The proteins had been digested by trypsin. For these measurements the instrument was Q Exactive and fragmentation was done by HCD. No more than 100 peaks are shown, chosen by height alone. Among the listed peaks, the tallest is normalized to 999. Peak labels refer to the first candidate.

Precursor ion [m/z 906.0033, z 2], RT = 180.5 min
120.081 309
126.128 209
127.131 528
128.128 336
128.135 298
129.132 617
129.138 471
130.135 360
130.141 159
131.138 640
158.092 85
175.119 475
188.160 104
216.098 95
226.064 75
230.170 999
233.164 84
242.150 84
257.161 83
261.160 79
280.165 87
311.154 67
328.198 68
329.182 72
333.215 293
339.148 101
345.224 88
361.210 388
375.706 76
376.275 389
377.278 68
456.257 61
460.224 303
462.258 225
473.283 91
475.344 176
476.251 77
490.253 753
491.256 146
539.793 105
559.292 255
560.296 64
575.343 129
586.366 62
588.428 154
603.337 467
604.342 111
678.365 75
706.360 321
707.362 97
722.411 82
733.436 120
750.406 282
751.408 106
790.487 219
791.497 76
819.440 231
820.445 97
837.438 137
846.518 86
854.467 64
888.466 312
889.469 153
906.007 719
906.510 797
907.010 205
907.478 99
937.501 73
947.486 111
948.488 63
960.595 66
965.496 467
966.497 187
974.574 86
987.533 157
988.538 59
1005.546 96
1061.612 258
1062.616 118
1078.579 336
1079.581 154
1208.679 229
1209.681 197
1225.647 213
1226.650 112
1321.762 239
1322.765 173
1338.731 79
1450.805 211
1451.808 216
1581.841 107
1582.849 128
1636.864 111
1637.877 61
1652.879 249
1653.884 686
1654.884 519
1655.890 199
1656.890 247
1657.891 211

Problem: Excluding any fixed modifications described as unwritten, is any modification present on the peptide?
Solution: Yes, as follows: a TMT 6/10/11-plex tag on the N-terminus.

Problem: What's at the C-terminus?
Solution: R (arginine).

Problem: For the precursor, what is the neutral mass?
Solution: 1809.992 Da, obtained as 2 × (m/z − 1.00728).

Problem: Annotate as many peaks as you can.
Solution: 175.119 -> y1 +R, 345.224 -> y3 +AV, 473.283 -> y4 +Q, 586.366 -> y5 +I, 733.436 -> y6 +F, 846.518 -> y7 +L, 974.574 -> y8 +Q, 1061.612 -> y9 +S, 1208.679 -> y10 +F, 1321.762 -> y11 +L, 1450.805 -> y12 +E, 361.210 -> b1 +[TMT6plex]-M, 490.253 -> b2 +E, 603.337 -> b3 +L, 750.406 -> b4 +F, 837.438 -> b5 +S, 965.496 -> b6 +Q, 1078.579 -> b7 +L, 1225.647 -> b8 +F, 1338.731 -> b9 +I, 158.092 -> y1-NH3, 257.161 -> y2-NH3, 328.198 -> y3-NH3, 456.257 -> y4-NH3, 947.486 -> b6-H2O, 333.215 -> a1, 462.258 -> a2, 575.343 -> a3, 722.411 -> a4, 937.501 -> a6, 906.007 -> precursor++, 216.098 -> SQ internal, 233.164 -> LF-CO internal, 242.150 -> QL internal, 261.160 -> LF internal, 329.182 -> SQL internal, 476.251 -> LFSQ internal, 120.081 -> imm. F, 230.170 -> cleaved tag, 126.128 -> reporter ion, 127.131 -> reporter ion, 128.128 -> reporter ion, 128.135 -> reporter ion, 129.132 -> reporter ion, 129.138 -> reporter ion, 130.135 -> reporter ion, 130.141 -> reporter ion, 131.138 -> reporter ion, 491.256 -> b2 M+1, 604.342 -> b3 M+1, 751.408 -> b4 M+1, 906.510 -> precursor++ M+1, 907.010 -> precursor++ M+2, 948.488 -> b6-H2O M+1, 966.497 -> b6 M+1, 1062.616 -> y9 M+1, 1079.581 -> b7 M+1, 1209.681 -> y10 M+1, 1226.650 -> b8 M+1, 1322.765 -> y11 M+1, 1451.808 -> y12 M+1

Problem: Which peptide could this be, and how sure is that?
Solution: [TMT6plex]-MELFSQLFIQAVR (fairly high, 90%)